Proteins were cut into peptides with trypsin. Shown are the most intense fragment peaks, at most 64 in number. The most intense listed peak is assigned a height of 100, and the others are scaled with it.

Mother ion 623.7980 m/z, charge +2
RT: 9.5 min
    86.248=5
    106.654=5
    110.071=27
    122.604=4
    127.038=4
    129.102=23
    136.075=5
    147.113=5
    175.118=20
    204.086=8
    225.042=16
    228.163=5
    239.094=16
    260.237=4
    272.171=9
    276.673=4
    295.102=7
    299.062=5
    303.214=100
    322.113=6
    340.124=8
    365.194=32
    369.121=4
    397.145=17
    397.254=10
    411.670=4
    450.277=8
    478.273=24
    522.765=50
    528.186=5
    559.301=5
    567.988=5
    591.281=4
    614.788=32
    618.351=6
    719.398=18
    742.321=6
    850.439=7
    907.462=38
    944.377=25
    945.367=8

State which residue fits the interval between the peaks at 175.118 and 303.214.
The gap is 128.096, which matches lysine (K), residue mass 128.095.

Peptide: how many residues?
It contains 11 residues.

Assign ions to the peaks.
110.071 [imm H], 175.118 [y(1)], 303.214 [y(2)], 322.113 [b(3)-H2O], 340.124 [b(3)], 397.145 [b(4)], 522.765 [y(9)²⁺], 528.186 [b(5)], 614.788 [precursor-H2O²⁺], 618.351 [y(5)], 719.398 [y(6)], 850.439 [y(7)], 907.462 [y(8)], 944.377 [b(9)]

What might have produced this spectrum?
SDHGMTTVDKR (confident, 99%)

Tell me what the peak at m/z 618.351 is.
mz=618.351; ion=y(5); description=the last 5 residues (TVDKR), charge 1+

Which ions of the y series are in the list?
y1, y2, y5, y6, y7, y8 and y9.

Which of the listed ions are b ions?
b3, b4, b5 and b9.

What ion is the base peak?
At m/z 303.214 the ion is y(2), which denotes the last 2 residues (KR), charge 1+.